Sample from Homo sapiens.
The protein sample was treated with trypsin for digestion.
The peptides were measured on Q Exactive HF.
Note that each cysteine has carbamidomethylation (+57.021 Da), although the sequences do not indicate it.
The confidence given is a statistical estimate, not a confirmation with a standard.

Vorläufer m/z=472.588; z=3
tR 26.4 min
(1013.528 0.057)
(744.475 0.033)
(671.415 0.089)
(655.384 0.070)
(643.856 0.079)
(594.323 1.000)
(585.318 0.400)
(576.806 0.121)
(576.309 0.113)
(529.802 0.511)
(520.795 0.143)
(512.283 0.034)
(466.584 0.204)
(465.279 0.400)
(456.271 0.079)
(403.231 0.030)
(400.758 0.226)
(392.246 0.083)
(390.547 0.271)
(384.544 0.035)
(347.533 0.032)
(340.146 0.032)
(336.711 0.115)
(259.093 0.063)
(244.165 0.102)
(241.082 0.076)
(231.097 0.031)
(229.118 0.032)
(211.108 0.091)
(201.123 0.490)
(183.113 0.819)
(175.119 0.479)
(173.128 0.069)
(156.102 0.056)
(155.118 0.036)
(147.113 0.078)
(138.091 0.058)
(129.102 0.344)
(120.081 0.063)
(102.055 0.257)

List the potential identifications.
EVEEEKLRVER
Estimated probability: 99%

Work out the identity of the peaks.
102.055: a1
175.119: y1
201.123: a2
211.108: b2-H2O
229.118: b2
231.097: internal EE-CO
241.082: internal EE-H2O
259.093: internal EE
336.711: y5(2+)
392.246: y6-NH3(2+)
400.758: y6(2+)
403.231: y3
456.271: y7-H2O(2+)
465.279: y7(2+)
466.584: precursor-H2O(3+)
520.795: y8-H2O(2+)
529.802: y8(2+)
585.318: y9-H2O(2+)
594.323: y9(2+)
643.856: y10(2+)
655.384: y5-NH3
1013.528: b8

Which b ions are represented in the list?
b2 and b8.

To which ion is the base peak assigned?
At m/z 594.323: y9(2+), corresponding to the last 9 residues (EEEKLRVER), charge 2+.

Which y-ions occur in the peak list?
y1, y3, y5, y6, y7, y8, y9 and y10.